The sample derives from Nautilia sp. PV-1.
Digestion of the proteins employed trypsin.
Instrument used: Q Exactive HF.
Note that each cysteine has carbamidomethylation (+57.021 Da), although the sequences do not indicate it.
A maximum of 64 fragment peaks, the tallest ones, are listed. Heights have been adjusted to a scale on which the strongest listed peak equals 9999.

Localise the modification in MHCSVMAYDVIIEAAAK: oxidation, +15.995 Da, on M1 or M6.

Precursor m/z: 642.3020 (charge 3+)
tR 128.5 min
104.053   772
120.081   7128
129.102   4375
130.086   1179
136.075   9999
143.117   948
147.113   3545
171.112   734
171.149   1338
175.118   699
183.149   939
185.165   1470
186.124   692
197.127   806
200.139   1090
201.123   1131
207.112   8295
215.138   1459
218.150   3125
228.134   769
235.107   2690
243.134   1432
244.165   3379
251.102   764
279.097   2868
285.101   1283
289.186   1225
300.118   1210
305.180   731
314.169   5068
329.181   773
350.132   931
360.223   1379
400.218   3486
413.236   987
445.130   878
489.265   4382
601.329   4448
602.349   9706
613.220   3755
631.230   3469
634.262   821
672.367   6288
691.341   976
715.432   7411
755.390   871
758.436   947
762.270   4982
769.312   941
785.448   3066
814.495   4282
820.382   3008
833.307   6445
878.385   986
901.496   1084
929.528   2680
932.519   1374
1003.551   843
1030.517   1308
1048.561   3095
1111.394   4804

Site assignment: M1 (M[Oxidation]HCSVMAYDVIIEAAAK). With the modification on M1 there is a fit to b2 at 285.101, b3 at 445.130 and b5 at 631.230; with it on M6 there is not.

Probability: 99%
Marked peaks:
104.053 → imm. M
129.102 → y1-H2O
130.086 → y1-NH3
136.075 → imm. Y
147.113 → y1
200.139 → y2-H2O
201.123 → y2-NH3
207.112 → internal-AY-CO
215.138 → internal-IE-CO
218.150 → y2
235.107 → internal-AY
243.134 → internal-IE
251.102 → internal-YD-CO
279.097 → internal-YD
285.101 → b2
289.186 → y3
314.169 → internal-IEA
350.132 → internal-AYD
360.223 → y4
445.130 → b3
489.265 → y5
602.349 → y6
613.220 → b5-H2O
631.230 → b5
715.432 → y7
762.270 → b6
769.312 → b7-CH4SO
814.495 → y8
833.307 → b7
929.528 → y9
1111.394 → b9